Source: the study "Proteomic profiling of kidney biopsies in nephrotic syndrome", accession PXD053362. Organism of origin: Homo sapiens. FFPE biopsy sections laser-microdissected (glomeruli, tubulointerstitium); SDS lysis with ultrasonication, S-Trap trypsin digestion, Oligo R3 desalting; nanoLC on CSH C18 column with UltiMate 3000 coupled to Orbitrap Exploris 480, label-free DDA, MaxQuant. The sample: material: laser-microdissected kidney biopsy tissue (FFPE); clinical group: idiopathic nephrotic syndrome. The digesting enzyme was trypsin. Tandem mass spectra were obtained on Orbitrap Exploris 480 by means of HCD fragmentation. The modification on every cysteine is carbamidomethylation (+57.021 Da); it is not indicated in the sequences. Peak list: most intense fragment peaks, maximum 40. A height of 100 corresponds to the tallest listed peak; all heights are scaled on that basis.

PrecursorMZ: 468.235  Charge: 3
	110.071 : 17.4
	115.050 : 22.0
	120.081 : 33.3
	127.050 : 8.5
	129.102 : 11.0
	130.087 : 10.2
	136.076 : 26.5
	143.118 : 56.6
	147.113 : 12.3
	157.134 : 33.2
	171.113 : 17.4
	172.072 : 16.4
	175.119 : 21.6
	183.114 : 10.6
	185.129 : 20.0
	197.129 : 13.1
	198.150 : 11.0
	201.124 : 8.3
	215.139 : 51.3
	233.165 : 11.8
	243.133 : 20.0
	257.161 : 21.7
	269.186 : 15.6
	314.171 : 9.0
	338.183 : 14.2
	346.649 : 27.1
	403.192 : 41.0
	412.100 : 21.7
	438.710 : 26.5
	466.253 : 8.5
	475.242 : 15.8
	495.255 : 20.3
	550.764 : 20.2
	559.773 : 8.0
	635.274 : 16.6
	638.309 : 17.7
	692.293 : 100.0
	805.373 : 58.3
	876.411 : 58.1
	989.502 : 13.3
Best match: GGGLELALGCHYR
Estimated probability: 0.99
PTMs: only the fixed ones; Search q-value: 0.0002; Protein: Peroxisomal bifunctional enzyme (EHHADH, Q08426); Residues: 100-112; Peptide ends: one end was not made by the enzyme; Stretches of unproven order: none
Ions assigned:
Imm-H 110.071
b2 115.050
Imm-Y 136.076
internal-GL-CO 143.118
internal-LA-CO 157.134
internal-GL 171.113
b3 172.072
y1 175.119
internal-LA 185.129
internal-LE-CO 215.139
internal-LE 243.133
internal-ELA 314.171
y2 338.183
y5(2+) 346.649
y6(2+) 403.192
y7(2+) 438.710
y3 475.242
y8(2+) 495.255
y9-H2O(2+) 550.764
y9(2+) 559.773
y4 635.274
y5 692.293
y6 805.373
y7 876.411
y8 989.502